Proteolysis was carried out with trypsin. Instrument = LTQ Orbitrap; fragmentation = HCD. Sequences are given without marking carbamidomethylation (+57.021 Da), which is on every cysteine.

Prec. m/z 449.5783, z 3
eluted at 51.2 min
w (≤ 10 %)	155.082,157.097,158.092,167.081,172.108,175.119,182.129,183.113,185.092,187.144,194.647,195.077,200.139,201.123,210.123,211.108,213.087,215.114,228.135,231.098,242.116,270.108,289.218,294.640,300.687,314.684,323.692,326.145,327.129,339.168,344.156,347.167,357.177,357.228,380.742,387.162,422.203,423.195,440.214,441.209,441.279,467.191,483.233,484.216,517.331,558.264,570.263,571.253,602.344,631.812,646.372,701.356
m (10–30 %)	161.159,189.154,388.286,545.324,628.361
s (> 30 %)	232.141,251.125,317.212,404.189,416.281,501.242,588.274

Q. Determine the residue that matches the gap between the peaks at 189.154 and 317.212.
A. The gap equals 128.058 and corresponds to glutamine (Q), which has a residue mass of 128.059.

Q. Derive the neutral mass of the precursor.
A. That works out to 1345.713 Da: (m/z − 1.00728) × 3.

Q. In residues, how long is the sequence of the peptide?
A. Peptide length = 13 residues.

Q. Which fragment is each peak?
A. 175.119 y1; 232.141 y2; 347.167 y3; 404.189 y4; 501.242 y5; 251.125 y5++; 588.274 y6; 294.640 y6++; 701.356 y7; 189.154 b2; 317.212 b3; 416.281 b4; 545.324 b5; 646.372 b6; 158.092 y1-NH3; 215.114 y2-NH3; 387.162 y4-NH3; 483.233 y5-H2O; 484.216 y5-NH3; 242.116 y5-H2O++; 570.263 y6-H2O; 571.253 y6-NH3; 628.361 b6-H2O; 161.159 a2; 289.218 a3; 388.286 a4; 517.331 a5; 155.082 int. PG; 157.097 int. SP-CO; 167.081 int. SP-H2O; 183.113 int. IS-H2O; 185.092 int. SP; 200.139 int. VQ-CO; 201.123 int. IS; 213.087 int. ET-H2O; 228.135 int. VQ; 231.098 int. ET; 270.108 int. PGD; 327.129 int. PGDG; 339.168 int. QVE-H2O; 357.177 int. QVE

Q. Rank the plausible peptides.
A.
#1 [Dimethyl:2H(4)]-GVQVETISPGDGR (90%)

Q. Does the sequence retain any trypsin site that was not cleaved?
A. None were missed.

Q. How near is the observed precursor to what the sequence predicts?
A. The m/z calculates to 449.5786, so the error is -0.7 ppm.

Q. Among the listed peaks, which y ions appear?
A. y1, y2, y3, y4, y5, y6 and y7.